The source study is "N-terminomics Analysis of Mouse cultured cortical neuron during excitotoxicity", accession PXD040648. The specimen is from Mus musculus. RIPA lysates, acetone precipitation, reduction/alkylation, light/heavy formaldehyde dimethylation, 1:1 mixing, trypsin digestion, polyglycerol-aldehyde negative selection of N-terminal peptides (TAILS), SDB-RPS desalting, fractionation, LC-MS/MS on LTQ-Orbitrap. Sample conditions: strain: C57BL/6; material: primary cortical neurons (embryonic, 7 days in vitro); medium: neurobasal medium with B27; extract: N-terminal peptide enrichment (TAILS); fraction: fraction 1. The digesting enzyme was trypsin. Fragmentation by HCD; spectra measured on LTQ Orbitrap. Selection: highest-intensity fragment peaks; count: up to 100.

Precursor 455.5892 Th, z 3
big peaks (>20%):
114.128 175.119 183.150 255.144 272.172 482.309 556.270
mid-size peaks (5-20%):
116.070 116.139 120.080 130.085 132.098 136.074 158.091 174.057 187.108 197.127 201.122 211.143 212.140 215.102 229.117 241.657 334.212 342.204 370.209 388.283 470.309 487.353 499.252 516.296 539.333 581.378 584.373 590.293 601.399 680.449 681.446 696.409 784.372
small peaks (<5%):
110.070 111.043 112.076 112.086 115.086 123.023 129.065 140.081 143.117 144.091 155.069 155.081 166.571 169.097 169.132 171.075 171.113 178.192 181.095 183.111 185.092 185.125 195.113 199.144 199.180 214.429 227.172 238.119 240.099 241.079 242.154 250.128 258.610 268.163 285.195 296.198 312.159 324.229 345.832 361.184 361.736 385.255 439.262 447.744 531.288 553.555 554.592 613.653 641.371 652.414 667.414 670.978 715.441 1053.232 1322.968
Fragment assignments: 112.086 imm. R-NH3 | 114.128 a1 | 143.117 internal GI-CO | 158.091 y1-NH3 | 169.132 internal VP-CO | 171.113 internal GI | 175.119 y1 | 183.150 internal PI-CO | 187.108 internal DV-CO | 197.127 internal VP | 199.144 b2 | 201.122 internal ID-CO | 211.143 internal PI | 215.102 internal DV | 229.117 internal ID | 241.657 y4²⁺ | 255.144 y2-NH3 | 272.172 y2 | 370.209 b4 | 385.255 y3 | 482.309 y4 | 499.252 b5 | 556.270 b6 | 581.378 y5 | 696.409 y6
Proposed peptide: [Dimethyl]-IGGNEGIDVPIPR (prob. 90%)
Modifications: dimethylation on the N-terminus; Theoretical neutral mass: 1363.7460 Da; Bond coverage: 10 of 12; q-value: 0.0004; Taxon: Mus musculus; Observed mass: 1363.746 Da